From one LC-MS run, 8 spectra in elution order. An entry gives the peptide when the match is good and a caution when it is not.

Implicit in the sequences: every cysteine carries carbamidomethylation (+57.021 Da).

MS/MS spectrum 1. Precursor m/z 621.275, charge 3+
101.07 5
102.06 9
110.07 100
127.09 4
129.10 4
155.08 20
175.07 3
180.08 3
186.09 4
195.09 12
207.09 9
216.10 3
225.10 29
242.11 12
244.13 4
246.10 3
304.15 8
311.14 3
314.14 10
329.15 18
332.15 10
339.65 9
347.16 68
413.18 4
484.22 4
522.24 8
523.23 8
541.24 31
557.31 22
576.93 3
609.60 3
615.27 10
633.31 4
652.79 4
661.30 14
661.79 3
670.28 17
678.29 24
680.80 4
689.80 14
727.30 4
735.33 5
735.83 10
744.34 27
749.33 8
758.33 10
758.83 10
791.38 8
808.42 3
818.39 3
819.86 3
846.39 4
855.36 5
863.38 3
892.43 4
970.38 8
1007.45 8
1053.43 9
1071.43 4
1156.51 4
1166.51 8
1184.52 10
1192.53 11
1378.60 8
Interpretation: HSTSQEGQDTIHGHPGSS, secure
Order taken from the database: H1-S2, T3-S4, P15-S18
Fragment ions: 101.07 [immonium Q] | 102.06 [immonium E] | 110.07 [immonium H] | 127.09 [PG-CO internal] | 155.08 [PG internal] | 175.07 [y2-H2O] | 186.09 [GQ internal] | 195.09 [HG internal] | 216.10 [SQ internal] | 225.10 [b2] | 242.11 [PGS internal] | 329.15 [y4-H2O] | 332.15 [HGH internal] | 339.65 [y7++] | 347.16 [y4] | 413.18 [b4] | 484.22 [y5] | 523.23 [b5-H2O] | 541.24 [b5] | 615.27 [parent-H2O+++] | 661.30 [b12++] | 670.28 [b6] | 678.29 [y7] | 680.80 [b13-H2O++] | 689.80 [b13++] | 727.30 [b7] | 749.33 [b14-H2O++] | 758.33 [b14++] | 758.83 [b14++ iso1] | 791.38 [y8] | 855.36 [b8] | 892.43 [y9] | 970.38 [b9] | 1007.45 [y10] | 1053.43 [b10-H2O] | 1071.43 [b10] | 1166.51 [b11-H2O] | 1184.52 [b11] | 1192.53 [y12] | 1378.60 [b13]

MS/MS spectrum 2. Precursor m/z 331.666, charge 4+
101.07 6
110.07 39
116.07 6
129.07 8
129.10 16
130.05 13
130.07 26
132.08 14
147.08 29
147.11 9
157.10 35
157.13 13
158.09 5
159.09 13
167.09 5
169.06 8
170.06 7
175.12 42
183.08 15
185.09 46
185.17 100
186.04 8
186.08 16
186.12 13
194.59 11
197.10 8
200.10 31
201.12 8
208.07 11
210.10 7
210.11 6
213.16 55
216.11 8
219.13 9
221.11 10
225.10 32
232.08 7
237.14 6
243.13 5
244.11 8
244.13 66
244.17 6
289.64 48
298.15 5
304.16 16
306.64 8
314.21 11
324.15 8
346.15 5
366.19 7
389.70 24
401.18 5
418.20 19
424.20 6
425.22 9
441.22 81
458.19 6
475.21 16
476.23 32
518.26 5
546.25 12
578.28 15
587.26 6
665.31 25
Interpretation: KWCALSHHER, secure
Order taken from the database: K1-W2
Fragment ions: 110.07 [immonium H] | 158.09 [b2++] | 159.09 [immonium W] | 175.12 [y1] | 221.11 [y3++] | 289.64 [y4++] | 298.15 [b2-NH3] | 304.16 [y2] | 324.15 [y5-H2O++] | 389.70 [y6++] | 424.20 [y3-NH3] | 425.22 [y7++] | 441.22 [y3] | 458.19 [b3-NH3] | 475.21 [b3] | 518.26 [a4] | 546.25 [b4] | 578.28 [y4] | 665.31 [y5]

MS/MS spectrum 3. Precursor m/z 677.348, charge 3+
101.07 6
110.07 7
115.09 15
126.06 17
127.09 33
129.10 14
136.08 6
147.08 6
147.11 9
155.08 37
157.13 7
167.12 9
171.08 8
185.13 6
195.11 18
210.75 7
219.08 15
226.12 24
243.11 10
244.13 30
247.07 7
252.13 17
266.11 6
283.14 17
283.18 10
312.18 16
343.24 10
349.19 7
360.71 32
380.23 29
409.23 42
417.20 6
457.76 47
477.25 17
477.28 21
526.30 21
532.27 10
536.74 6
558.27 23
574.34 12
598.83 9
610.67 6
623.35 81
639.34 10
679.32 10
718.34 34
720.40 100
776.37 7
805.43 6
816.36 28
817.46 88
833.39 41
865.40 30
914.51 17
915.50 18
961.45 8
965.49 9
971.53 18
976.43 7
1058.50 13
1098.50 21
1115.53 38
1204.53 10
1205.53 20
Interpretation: N[Deamidated]GGQPPPGQPKGPPPPPGQPK, favoured; or NGGQPPPGQPKGPPPPPGQPK picked at isotope +1, outside chance
Fragment ions, assuming the first: 101.07 [immonium Q] | 129.10 [y1-H2O] | 147.11 [y1] | 243.11 [GGQ internal] | 252.13 [PPG internal] | 283.14 [GQP internal] | 283.18 [PKG internal] | 312.18 [y6++] | 349.19 [PPPG internal] | 360.71 [y7++] | 380.23 [PKGP internal] | 409.23 [y8++] | 457.76 [y9++] | 477.25 [PPPGQ internal] | 477.28 [PKGPP internal] | 526.30 [y5] | 574.34 [PKGPPP internal] | 623.35 [y6] | 720.40 [y7] | 816.36 [b9-H2O] | 817.46 [y8] | 914.51 [y9] | 971.53 [y10]

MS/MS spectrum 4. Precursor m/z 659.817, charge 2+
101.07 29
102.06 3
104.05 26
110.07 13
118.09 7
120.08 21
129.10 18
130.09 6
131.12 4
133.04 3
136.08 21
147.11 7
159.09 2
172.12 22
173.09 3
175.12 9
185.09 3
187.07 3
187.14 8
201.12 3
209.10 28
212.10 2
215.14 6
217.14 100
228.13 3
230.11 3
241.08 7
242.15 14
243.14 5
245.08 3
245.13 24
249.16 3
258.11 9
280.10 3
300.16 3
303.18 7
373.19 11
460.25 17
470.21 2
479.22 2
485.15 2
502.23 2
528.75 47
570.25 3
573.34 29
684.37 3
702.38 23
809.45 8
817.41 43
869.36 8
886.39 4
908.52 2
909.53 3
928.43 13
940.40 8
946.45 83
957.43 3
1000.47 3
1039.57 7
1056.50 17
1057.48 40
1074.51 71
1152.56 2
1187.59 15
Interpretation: MLQEDELRDAV, probable
Order taken from the database: R8-A10
Fragment ions: 101.07 [immonium Q] | 102.06 [immonium E] | 104.05 [immonium M] | 118.09 [y1] | 187.07 [DA internal] | 215.14 [EL-CO internal] | 217.14 [a2] | 230.11 [QE-CO internal] | 242.15 [LQ internal] | 243.14 [EL internal] | 245.08 [ED internal] | 245.13 [b2] | 258.11 [QE internal] | 373.19 [b3] | 460.25 [y4] | 502.23 [b4] | 528.75 [y9-H2O++] | 573.34 [y5] | 684.37 [y6-H2O] | 702.38 [y6] | 817.41 [y7] | 928.43 [y8-H2O] | 946.45 [y8] | 1056.50 [y9-H2O] | 1057.48 [y9-NH3] | 1074.51 [y9] | 1187.59 [y10]

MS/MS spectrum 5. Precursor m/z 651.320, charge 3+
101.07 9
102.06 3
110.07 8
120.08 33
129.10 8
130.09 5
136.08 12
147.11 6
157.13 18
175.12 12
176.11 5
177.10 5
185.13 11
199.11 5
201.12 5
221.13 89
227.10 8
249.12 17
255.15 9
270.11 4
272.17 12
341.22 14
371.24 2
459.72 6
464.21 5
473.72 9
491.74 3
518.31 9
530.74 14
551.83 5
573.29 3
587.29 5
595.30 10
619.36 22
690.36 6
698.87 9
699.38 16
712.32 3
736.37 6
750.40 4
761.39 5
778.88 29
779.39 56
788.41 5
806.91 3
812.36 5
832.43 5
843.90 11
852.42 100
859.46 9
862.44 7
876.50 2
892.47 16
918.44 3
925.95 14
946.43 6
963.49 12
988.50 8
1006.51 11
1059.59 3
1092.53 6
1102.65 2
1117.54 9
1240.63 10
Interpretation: TFFCRPHNICTFVPR, secure
Order taken from the database: P6-H7
Fragment ions: 110.07 [immonium H] | 120.08 [immonium F] | 175.12 [y1] | 221.13 [a2] | 249.12 [b2] | 255.15 [y2-NH3] | 272.17 [y2] | 371.24 [y3] | 464.21 [FCR internal] | 473.72 [b7++] | 518.31 [y4] | 530.74 [b8++] | 587.29 [b9++] | 619.36 [y5] | 690.36 [y11-NH3++] | 698.87 [y11++] | 712.32 [b5] | 778.88 [y12++] | 779.39 [y6] | 843.90 [y13-NH3++] | 852.42 [y13++] | 892.47 [y7] | 918.44 [a7] | 925.95 [y14++] | 946.43 [b7] | 988.50 [y8-H2O] | 1006.51 [y8] | 1240.63 [y10]

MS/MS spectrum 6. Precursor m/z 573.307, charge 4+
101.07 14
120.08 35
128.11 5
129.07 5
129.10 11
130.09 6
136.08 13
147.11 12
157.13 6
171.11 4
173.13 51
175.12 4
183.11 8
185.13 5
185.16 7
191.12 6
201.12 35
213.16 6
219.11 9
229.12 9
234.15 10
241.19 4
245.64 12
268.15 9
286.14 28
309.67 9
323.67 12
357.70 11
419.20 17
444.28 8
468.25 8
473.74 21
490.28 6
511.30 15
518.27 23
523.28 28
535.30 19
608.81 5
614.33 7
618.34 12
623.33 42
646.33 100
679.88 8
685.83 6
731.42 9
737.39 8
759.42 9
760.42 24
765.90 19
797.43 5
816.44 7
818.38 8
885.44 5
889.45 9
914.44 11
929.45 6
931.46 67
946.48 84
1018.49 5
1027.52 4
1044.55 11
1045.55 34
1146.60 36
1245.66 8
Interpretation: FRDVQIGDIVTVGECRPLSK picked at isotope +1, probable
Order taken from the database: F1-D3, C15-R16, P17-L18
Fragment ions: 101.07 [immonium Q] | 120.08 [immonium F] | 129.10 [y1-H2O] | 130.09 [y1-NH3] | 147.11 [y1] | 171.11 [IG internal] | 173.13 [VT-CO internal] | 183.11 [VT-H2O internal] | 185.16 [IV-CO internal] | 201.12 [VT internal] | 213.16 [IV internal] | 229.12 [DI internal] | 234.15 [y2] | 286.14 [IGD internal] | 323.67 [b5++] | 419.20 [b3] | 444.28 [y4] | 473.74 [y8++] | 490.28 [a4] | 518.27 [b4] | 523.28 [y9++] | 614.33 [b11-NH3++] | 618.34 [a5] | 623.33 [y11++] | 646.33 [b5] | 679.88 [y12++] | 731.42 [a6] | 737.39 [y13++] | 759.42 [b6] | 760.42 [y6] | 765.90 [y14++] | 816.44 [b7] | 889.45 [y7] | 914.44 [b8-NH3] | 929.45 [y8-NH3] | 931.46 [b8] | 946.48 [y8] | 1027.52 [b9-NH3] | 1044.55 [b9] | 1045.55 [y9] | 1146.60 [y10] | 1245.66 [y11]

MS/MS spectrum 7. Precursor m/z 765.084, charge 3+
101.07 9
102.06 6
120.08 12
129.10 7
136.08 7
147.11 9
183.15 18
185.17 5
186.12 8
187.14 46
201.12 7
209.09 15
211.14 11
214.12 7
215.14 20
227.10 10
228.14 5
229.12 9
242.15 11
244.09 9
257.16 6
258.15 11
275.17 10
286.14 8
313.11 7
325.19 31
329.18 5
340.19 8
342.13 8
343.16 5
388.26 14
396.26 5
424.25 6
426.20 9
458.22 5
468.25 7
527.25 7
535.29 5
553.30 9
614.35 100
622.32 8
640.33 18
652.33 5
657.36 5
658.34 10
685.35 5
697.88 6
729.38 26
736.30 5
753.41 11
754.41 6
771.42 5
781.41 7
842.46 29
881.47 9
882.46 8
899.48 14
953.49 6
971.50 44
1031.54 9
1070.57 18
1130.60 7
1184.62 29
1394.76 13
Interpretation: TINQ[Deamidated]SLLQPLNVEIDPEIQK, probable; or TIN[Deamidated]QSLLQPLNVEIDPEIQK, outside chance
Order taken from the database: T1-I2, S5-L6, P9-L10, P16-E17
Fragment ions, assuming the first: 101.07 [immonium Q] | 102.06 [immonium E] | 129.10 [y1-H2O] | 147.11 [y1] | 183.15 [PL-CO internal] | 186.12 [NV-CO internal] | 187.14 [a2] | 201.12 [SL internal] | 211.14 [PL internal] | 214.12 [NV internal] | 215.14 [b2] | 227.10 [PE internal] | 228.14 [IN internal] | 229.12 [VE internal] | 242.15 [LQ internal] | 244.09 [NQ[Deamidated] internal] | 257.16 [y2-H2O] | 258.15 [y2-NH3] | 275.17 [y2] | 325.19 [PLN internal] | 329.18 [b3] | 340.19 [PEI internal] | 342.13 [DPE internal] | 343.16 [NVE internal] | 388.26 [y3] | 424.25 [PLNV internal] | 458.22 [b4] | 468.25 [PEIQ internal] | 527.25 [b5-H2O] | 553.30 [PLNVE internal] | 614.35 [y5] | 640.33 [b6-H2O] | 658.34 [b6] | 697.88 [y12++] | 729.38 [y6] | 753.41 [b7-H2O] | 771.42 [b7] | 842.46 [y7] | 881.47 [b8-H2O] | 882.46 [b8-NH3] | 899.48 [b8] | 953.49 [y8-H2O] | 971.50 [y8] | 1031.54 [y18-NH3++] | 1070.57 [y9] | 1184.62 [y10] | 1394.76 [y12]

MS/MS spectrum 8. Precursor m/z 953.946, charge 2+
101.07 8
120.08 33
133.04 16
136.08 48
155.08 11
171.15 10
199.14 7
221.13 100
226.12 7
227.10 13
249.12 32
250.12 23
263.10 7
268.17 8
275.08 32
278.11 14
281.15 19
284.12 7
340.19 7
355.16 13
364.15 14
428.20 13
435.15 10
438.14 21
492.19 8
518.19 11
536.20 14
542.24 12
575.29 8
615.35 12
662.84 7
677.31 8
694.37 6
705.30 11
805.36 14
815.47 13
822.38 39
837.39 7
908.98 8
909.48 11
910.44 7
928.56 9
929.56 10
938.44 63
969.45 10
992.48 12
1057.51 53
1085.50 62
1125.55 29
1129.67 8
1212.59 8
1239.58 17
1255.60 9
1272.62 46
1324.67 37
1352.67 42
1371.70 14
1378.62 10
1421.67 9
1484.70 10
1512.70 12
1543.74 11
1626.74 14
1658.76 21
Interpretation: TFDGDVFRFPGLCNYV, secure
Order taken from the database: T1-F2, G4-D5, P10-G11, Y15-V16
Fragment ions: 120.08 [immonium F] | 133.04 [immonium C(cam)] | 136.08 [immonium Y] | 155.08 [PG internal] | 221.13 [a2] | 249.12 [b2] | 250.12 [NY-CO internal] | 263.10 [FD internal] | 268.17 [PGL internal] | 275.08 [CN internal] | 278.11 [NY internal] | 281.15 [y2] | 364.15 [b3] | 428.20 [PGLC internal] | 435.15 [FDGD internal] | 438.14 [CNY internal] | 518.19 [b5-H2O] | 536.20 [b5] | 542.24 [PGLCN internal] | 705.30 [PGLCNY internal] | 805.36 [y7-NH3] | 822.38 [y7] | 910.44 [a8] | 938.44 [b8] | 969.45 [y8] | 1057.51 [a9] | 1085.50 [b9] | 1125.55 [y9] | 1239.58 [b11] | 1255.60 [y10-NH3] | 1272.62 [y10] | 1324.67 [a12] | 1352.67 [b12] | 1371.70 [y11] | 1484.70 [a13] | 1512.70 [b13] | 1543.74 [y13] | 1626.74 [b14] | 1658.76 [y14]

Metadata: Species sampled: Homo sapiens. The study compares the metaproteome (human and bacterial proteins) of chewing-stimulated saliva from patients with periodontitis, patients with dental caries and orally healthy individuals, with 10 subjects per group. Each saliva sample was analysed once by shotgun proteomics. Sample details: material: stimulated saliva; extract: LysC and trypsin digest; method: nano-LC C18 reversed phase, Q Exactive HF, top12 DDA HCD. Fragmentation: HCD.